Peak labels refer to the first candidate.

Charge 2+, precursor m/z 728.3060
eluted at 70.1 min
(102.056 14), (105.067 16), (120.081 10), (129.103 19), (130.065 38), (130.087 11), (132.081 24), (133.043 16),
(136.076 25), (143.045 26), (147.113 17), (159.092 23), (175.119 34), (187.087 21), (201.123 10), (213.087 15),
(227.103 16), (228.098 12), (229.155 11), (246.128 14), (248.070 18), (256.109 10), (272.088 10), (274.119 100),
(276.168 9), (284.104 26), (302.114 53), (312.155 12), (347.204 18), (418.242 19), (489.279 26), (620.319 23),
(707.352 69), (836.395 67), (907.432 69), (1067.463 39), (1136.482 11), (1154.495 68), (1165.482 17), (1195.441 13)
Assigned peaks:
- 274.12: a2
- 707.35: y7
- 907.43: y9
- 1154.50: y11
- 836.40: y8
- 302.11: b2
- 1067.46: y10
- 175.12: y1
- 284.10: b2-H2O
- 489.28: y5
- 620.32: y6
- 159.09: imm W
- 418.24: y4
- 248.07: int(SC[Carbamidomethyl])
- 347.20: y3
- 133.04: imm C(cam)
- 102.06: imm E
- 1136.48: y11-H2O
- 276.17: y2
Putative peptide: DWSC[Carbamidomethyl]AESMAAATR (0.99)
Intensity explained: 67% | Bond coverage: 11 of 12 | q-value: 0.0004 | Observed mass: 1454.597 Da

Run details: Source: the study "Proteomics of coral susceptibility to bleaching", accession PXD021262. The sample: organism: Montipora capitata; material: coral tissue and skeletal matrix. The enzyme used for digestion was trypsin. Instrument = Q Exactive; fragmentation = HCD.